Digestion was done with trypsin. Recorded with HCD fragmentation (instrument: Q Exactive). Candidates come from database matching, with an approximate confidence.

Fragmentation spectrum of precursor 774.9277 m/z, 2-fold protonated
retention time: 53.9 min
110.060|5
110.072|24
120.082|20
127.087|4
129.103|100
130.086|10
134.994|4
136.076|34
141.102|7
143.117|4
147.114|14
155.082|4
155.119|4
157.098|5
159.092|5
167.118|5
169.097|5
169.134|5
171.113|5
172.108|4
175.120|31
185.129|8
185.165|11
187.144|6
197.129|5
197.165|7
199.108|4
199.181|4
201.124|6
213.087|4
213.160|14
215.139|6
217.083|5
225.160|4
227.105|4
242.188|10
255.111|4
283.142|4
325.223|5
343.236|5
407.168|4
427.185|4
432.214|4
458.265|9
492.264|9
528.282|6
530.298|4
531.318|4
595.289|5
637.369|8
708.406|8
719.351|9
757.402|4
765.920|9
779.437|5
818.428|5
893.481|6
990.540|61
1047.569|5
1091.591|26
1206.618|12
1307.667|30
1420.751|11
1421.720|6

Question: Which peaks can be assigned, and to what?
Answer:
y1+	175.120
y5+	637.369
y6+	708.406
y7+	779.437
y8+	893.481
y9+	990.540
y10+	1091.591
y11+	1206.618
y12+	1307.667
y13+	1420.751
b2+	242.188
b3+	343.236
b4+	458.265
b2-NH3+	225.160
b3-H2O+	325.223
precursor-H2O++	765.920
internal TP-CO	171.113
internal LV-CO	185.165
internal LT-CO	187.144
internal LT-H2O	197.129
internal TP	199.108
internal SL	201.124
internal LV	213.160
internal LT	215.139
internal TD	217.083
internal PNA	283.142
Y immonium	136.076

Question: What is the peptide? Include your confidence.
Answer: KLTDTPNAAYSLVR, probability 99%

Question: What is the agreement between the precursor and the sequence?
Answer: Error in ppm: +6.5 (calculated m/z 774.9227).

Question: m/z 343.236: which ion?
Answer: The identity of the m/z 343.236 peak is b3+: the first 3 residues (KLT), charge 1+.

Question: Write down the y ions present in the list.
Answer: y1, y5, y6, y7, y8, y9, y10, y11, y12 and y13.

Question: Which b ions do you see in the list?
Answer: b2, b3 and b4.